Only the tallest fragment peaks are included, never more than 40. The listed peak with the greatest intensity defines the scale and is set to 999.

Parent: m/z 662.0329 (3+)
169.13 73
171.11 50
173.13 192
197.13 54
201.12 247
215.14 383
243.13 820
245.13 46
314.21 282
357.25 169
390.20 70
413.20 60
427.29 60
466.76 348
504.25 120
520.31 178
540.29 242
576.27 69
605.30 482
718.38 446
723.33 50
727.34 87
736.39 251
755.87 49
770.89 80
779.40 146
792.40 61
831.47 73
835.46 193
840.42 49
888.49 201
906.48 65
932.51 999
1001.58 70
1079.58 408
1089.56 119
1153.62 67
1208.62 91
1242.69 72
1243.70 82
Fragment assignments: {"y_4": 504.25, "y_5": 605.30, "y_6": 718.38, "y_7": 831.47, "y_8": 888.49, "y_10": 1089.56, "y_15 2+": 779.40, "b_2": 201.12, "b_3": 314.21, "b_4": 427.29, "b_12": 1153.62, "y_15-NH3 2+": 770.89, "b_11-NH3": 1079.58, "a_2": 173.13}
Proposed peptide: TVIIPNGSLSNGLITNTNR
How sure: 65%
Also possible: TVIIPNGSLSNGIITNTNR (25%); TVILPNGSLSNGIITNTNR (10%)
Probably co-isolated: IEFPVTDYPIK [z=2] - b_2 243.13, y_3 357.25, b_3 390.20, y_4 520.31, y_6 736.39, y_7 835.46, y_8 932.51, y_10 1208.62

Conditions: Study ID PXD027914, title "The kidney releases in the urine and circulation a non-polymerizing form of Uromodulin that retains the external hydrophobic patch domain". Conditions of this sample: organism: Homo sapiens; method: Orbitrap Fusion Lumos, trypsin digest, EThcD. Proteins were subjected to digestion with trypsin. Spectra were acquired by HCD fragmentation.